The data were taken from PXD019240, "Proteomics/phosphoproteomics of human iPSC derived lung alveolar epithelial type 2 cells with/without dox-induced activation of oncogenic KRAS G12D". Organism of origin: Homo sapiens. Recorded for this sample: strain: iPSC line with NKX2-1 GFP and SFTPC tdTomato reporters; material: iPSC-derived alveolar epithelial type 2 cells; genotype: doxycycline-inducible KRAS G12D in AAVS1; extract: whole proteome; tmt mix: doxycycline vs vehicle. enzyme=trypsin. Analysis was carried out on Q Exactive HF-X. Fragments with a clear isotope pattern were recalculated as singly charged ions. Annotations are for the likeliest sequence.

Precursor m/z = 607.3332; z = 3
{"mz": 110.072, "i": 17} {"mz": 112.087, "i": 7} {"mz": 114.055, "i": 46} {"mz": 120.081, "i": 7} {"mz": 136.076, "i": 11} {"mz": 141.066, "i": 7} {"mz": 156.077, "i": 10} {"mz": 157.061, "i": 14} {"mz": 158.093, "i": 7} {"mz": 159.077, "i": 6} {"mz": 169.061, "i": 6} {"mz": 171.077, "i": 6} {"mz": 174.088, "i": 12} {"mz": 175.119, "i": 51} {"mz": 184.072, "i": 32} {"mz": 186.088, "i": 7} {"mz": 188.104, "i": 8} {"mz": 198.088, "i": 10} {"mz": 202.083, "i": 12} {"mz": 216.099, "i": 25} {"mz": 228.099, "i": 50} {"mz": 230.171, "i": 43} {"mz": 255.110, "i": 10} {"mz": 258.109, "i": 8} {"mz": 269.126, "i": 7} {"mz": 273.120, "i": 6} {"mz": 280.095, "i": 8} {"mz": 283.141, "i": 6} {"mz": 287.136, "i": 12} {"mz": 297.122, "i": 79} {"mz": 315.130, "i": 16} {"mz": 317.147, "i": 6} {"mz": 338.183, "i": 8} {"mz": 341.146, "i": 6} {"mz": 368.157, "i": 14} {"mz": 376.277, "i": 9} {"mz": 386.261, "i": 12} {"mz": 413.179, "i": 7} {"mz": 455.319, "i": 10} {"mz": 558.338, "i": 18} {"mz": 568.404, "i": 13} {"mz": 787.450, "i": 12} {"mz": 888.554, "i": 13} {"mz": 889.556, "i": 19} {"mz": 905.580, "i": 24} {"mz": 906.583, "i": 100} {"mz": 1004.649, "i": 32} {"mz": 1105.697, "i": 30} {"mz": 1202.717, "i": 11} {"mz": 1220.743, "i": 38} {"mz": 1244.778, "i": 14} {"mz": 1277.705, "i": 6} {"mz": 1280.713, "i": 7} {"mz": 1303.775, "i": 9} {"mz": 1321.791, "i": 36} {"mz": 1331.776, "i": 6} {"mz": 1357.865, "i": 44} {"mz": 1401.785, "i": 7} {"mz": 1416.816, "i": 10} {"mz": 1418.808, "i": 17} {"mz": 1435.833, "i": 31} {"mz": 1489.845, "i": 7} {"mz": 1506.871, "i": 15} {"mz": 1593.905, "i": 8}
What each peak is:
175.119 y1 +R
338.183 y2 +Y
905.580 y5 +PK(tmt)L
1004.649 y6 +V
1105.697 y7 +T
114.055 b1 +(ac)-A
228.099 b2 +N
315.130 b3 +S
158.093 y1-NH3
888.554 y5-NH3
1202.717 y8-NH3
1416.816 y10-H2O
297.122 b3-H2O
368.157 b4-H2O
287.136 a3
255.110 NSA-H2O internal
273.120 NSA internal
317.147 TNT internal
568.404 PK(tmt)L internal
112.087 imm(R-NH3)
136.076 imm(Y)
230.171 tag ion
Proposed sequence: (ac)-ANSANTNTVPK(tmt)LYR
Confidence: near certain
Next best: n/a
Calculated monoisotopic mass: 1818.9791 Da; Mass error: -0.7 ppm; Cleavages seen: 8 of 13; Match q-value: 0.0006; Taxon: Homo sapiens